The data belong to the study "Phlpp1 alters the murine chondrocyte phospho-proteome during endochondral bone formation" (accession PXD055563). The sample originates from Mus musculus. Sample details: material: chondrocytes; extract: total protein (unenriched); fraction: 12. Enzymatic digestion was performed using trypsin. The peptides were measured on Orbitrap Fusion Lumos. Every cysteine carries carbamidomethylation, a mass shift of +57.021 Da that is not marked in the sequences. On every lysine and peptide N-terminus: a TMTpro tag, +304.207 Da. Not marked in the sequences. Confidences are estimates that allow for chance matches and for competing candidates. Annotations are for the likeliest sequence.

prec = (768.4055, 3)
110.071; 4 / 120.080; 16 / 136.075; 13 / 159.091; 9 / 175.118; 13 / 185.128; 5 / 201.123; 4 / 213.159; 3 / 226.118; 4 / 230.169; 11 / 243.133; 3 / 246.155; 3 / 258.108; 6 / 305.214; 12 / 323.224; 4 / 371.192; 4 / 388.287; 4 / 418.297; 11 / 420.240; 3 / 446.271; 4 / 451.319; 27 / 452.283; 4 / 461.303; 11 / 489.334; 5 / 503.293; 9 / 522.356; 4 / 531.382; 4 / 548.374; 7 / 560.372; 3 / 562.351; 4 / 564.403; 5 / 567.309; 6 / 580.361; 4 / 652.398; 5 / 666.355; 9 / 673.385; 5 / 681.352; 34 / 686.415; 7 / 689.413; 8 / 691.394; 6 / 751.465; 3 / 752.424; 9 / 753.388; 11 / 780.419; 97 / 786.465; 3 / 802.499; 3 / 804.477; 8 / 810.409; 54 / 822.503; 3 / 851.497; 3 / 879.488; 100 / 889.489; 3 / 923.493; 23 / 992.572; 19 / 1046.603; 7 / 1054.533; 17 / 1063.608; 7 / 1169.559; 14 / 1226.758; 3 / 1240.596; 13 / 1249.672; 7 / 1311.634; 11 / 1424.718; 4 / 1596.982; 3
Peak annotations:
175.118 → y1 +R
246.155 → y2 +A
446.271 → y4 +SL
503.293 → y5 +G
666.355 → y6 +Y
753.388 → y7 +S
810.409 → y8 +G
923.493 → y9 +L
1054.533 → y10 +M
1169.559 → y11 +D
1240.596 → y12 +A
1311.634 → y13 +A
1424.718 → y14 +I
452.283 → b1 +F
567.309 → b2 +D
681.352 → b4 +GG
780.419 → b5 +V
879.488 → b6 +V
992.572 → b7 +I
1063.608 → b8 +A
1249.672 → b10 +AD
752.424 → a5
851.497 → a6
185.128 → internal-IA
201.123 → internal-SL
213.159 → internal-VI
258.108 → internal-AAD
371.192 → internal-IAAD
120.080 → Imm-F
136.075 → Imm-Y
305.214 → intact tag
Shortlist:
* FDGGVVIAADMLGSYGSLAR (prob. 99%)
Formula: C96[13C]7H164N24[15N]2O31S
Monoisotopic mass: 2302.1952 Da
Precursor error: -0.2 ppm
Intensity explained: 73%
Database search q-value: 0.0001
Protein match: Proteasome subunit beta type-4 (Psmb4, P99026)
Location: 61-80
Observed mass: 2302.195 Da
Residues whose order the peaks leave open: S17-L18